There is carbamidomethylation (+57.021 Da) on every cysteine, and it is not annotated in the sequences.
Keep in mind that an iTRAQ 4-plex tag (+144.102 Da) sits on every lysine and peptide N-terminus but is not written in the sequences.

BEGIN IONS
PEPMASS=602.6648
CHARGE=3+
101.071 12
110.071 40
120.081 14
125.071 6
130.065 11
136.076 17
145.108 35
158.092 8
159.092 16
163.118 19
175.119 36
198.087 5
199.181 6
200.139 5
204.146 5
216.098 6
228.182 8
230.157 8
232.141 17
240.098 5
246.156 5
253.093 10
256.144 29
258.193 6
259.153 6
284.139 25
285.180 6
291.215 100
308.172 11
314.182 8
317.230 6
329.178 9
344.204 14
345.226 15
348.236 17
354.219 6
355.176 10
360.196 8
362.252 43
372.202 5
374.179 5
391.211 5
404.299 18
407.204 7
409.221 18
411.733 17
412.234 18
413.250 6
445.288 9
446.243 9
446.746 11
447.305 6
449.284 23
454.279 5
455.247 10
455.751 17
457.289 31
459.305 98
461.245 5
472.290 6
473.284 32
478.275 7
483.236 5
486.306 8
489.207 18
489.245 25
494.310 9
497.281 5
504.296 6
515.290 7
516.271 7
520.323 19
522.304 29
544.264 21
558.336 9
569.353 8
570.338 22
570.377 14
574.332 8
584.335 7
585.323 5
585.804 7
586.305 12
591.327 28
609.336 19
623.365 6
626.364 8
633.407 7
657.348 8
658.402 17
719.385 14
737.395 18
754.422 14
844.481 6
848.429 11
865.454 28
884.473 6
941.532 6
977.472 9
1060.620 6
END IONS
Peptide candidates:
  YTLSQQPWAQPAK | secure
PTMs: only the fixed ones
Molecular formula: C78[13C]6H128N20[15N]2O22
Explained intensity: 43%
Observed mass: 1804.973 Da
Stretches of unproven order: A9-Q10
Peaks accounted for:
ion	m/z
y1	291.215
y2	362.252
y3	459.305
y3++	230.157
y5	658.402
y6	844.481
y7	941.532
b1	308.172
b2	409.221
b3	522.304
b4	609.336
b5	737.395
b6	865.454
y2-NH3	345.226
y4-H2O	569.353
y4-NH3	570.338
b2-H2O	391.211
b3-H2O	504.296
b4-H2O	591.327
b5-H2O	719.385
b6-NH3	848.429
a3	494.310
internal PWA	355.176
internal QPWA	483.236
immonium Q	101.071
immonium Y	136.076
immonium W	159.092
whole tag	145.108

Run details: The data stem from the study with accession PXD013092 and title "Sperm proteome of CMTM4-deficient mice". Species sampled: Mus musculus. Sample details: material: sperm; itraq mix: Cmtm4 knockout and wild type. Protease for the digest: trypsin. Acquisition was done on Q Exactive.